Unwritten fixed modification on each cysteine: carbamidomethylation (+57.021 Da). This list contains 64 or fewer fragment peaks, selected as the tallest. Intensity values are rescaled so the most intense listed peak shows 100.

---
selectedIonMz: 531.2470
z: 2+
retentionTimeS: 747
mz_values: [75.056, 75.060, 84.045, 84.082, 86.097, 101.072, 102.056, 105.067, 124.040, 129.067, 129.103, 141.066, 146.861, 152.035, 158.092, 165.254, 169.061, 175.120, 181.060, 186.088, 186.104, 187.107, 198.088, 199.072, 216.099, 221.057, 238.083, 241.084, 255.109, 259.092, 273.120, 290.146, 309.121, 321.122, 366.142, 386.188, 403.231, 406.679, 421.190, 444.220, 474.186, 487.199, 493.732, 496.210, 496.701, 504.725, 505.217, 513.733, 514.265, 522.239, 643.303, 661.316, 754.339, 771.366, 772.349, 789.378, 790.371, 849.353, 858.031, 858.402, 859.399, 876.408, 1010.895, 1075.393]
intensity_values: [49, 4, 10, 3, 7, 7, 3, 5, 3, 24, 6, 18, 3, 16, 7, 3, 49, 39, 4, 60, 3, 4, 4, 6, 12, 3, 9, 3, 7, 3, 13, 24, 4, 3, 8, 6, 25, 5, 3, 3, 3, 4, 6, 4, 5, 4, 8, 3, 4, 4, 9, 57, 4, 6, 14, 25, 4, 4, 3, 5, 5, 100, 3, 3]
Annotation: 175.120 is y_1 +R, 290.146 is y_2 +D, 403.231 is y_3 +I, 661.316 is y_5 +EE, 789.378 is y_6 +Q, 876.408 is y_7 +S, 186.088 is b_2 +GQ, 273.120 is b_3 +S, 772.349 is b_7, 514.265 is y_4-H2O, 643.303 is y_5-H2O, 771.366 is y_6-H2O, 386.188 is y_6-H2O++, 858.402 is y_7-H2O, 493.732 is y_8-H2O++, 169.061 is b_2-NH3, 255.109 is b_3-H2O, 754.339 is b_7-H2O, 158.092 is a_2, 522.239 is precursor-H2O++, 198.088 is QS-H2O internal, 216.099 is QS internal, 241.084 is EE-H2O internal, 259.092 is EE internal, 474.186 is SQEE internal, 84.045 is E-H2O immonium, 86.097 is L/I immonium, 101.072 is Q immonium, 102.056 is E immonium
What it could be: {"GQSQEEIDR": "firm, 99%"}
Modifications: none
Molecular formula: C41H68N14O19
Monoisotopic mass: 1060.4785 Da
Bond coverage: 6 of 8
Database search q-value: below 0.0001
Protein: NADH:ubiquinone reductase (non-electrogenic) (FUG_LOCUS133109, A0A2H3GJY6)
Residues: 265-273
Organism: Gibberella zeae
Precursor neutral mass: 1060.479 Da
Residues the ladder does not order: G1-Q2

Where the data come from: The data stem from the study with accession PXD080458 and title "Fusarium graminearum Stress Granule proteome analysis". Sample organism: Fusarium graminearum. Sample details: extract: stress granule-enriched fraction. Enzyme: trypsin. Instrument | Q Exactive.